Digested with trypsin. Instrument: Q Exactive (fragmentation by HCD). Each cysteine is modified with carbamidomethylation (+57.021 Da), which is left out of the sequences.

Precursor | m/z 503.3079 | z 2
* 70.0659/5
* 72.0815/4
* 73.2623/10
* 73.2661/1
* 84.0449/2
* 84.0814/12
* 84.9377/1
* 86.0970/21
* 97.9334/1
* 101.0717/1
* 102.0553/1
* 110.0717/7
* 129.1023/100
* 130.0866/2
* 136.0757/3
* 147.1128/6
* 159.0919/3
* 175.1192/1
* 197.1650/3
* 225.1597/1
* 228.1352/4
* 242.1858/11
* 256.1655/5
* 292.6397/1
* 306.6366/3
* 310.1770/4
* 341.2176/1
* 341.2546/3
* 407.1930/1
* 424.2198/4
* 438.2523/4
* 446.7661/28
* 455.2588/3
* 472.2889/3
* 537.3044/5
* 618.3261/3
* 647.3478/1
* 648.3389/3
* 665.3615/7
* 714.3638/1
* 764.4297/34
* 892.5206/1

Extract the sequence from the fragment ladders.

Precursor record: m/z 503.3079 | charge 2+ | neutral mass 1004.601 Da.

With water plus a proton (19.018) as the starting point, the y ladder from the C-terminus reads:
y1 147.1128: +128.0950 = K
y2 310.1770: +163.0642 = Y
y3 424.2198: +114.0428 = N
y4 537.3044: +113.0846 = L/I
y5 665.3615: +128.0571 = Q
y6 764.4297: +99.0682 = V
y7 892.5206: +128.0909 = K
The last y ion falls 113.09 short of MH+, which corresponds to L/I

The b series goes from the N-terminus, and its starting value is a proton (1.007):
b2 242.1858: +241.1785 = a gap (could be K + L/I, in either order)
b3 341.2546: +99.0688 = V

We match the spectrum to IKVQINYK, calculated mass 1004.602 Da. Note that the steps do not separate L from I.

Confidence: 0.99
Identified fragments: 72.0815 immonium V | 84.0449 immonium Q-NH3 | 84.0814 immonium K-NH3 | 86.0970 immonium L/I | 101.0717 immonium Q | 129.1023 y1-H2O | 130.0866 y1-NH3 | 136.0757 immonium Y | 147.1128 y1 | 225.1597 b2-NH3 | 228.1352 int. VQ | 242.1858 b2 | 310.1770 y2 | 341.2176 int. VQI | 341.2546 b3 | 407.1930 y3-NH3 | 424.2198 y3 | 438.2523 y7-NH3++ | 446.7661 y7++ | 455.2588 int. VQIN | 537.3044 y4 | 648.3389 y5-NH3 | 665.3615 y5 | 764.4297 y6 | 892.5206 y7